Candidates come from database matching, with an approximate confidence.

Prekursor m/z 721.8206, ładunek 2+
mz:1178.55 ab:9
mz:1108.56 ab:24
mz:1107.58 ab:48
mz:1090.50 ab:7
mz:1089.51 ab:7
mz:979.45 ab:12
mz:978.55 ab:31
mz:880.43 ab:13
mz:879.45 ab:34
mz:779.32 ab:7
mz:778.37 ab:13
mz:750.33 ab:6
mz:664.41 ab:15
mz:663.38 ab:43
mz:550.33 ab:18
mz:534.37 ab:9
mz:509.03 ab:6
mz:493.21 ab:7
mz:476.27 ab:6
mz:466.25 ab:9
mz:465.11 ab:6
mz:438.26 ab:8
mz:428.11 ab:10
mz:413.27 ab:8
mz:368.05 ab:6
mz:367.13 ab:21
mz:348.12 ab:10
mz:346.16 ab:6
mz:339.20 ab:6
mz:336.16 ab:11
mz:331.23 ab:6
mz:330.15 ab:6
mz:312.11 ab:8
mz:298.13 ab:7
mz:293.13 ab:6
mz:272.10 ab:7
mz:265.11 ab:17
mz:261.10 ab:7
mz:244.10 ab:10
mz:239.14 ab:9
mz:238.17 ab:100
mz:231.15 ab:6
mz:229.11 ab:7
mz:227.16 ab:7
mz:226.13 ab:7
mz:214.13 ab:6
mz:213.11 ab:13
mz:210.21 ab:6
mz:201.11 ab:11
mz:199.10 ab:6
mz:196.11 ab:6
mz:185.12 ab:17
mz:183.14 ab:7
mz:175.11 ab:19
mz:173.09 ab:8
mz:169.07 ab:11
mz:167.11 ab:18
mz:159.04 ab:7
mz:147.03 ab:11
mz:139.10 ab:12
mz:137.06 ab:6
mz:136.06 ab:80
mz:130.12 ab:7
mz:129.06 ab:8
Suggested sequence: S[Phospho]PAEVTDIGFGNR
Certainty: almost certain, 99%
Monoisotopic mass: 1441.6239 Da
Precursor error: +1.9 ppm
Share of listed intensity explained: 57%
Cleavages seen: 10 of 12
From protein: Tyrosine-protein phosphatase non-receptor type 12 (Ptpn12, P35831)
Protein positions: 748-760
Neutral mass: 1441.627 Da
Order not fixed by the main ion series: S1-P2, G11-N12
Fragment annotation: [(175.11, "y1"), (346.16, "y3"), (493.21, "y4"), (550.33, "y5"), (663.38, "y6"), (778.37, "y7"), (879.45, "y8"), (978.55, "y9"), (1107.58, "y10"), (1178.55, "y11"), (265.11, "b2"), (336.16, "b3"), (465.11, "b4"), (272.10, "y2-NH3"), (476.27, "y4-NH3"), (1089.51, "y10-H2O"), (167.11, "b2-H3PO4"), (238.17, "b3-H3PO4"), (367.13, "b4-H3PO4"), (466.25, "b5-H3PO4"), (368.05, "b4-H3PO4 13C"), (664.41, "y6 13C"), (779.32, "y7 13C"), (880.43, "y8 13C"), (979.45, "y9 13C"), (1108.56, "y10 13C")]

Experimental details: The material is from Mus musculus. The experiment used Orbitrap Fusion Lumos as its mass spectrometer. MS2 resolution: low (0.5 m/z tolerance).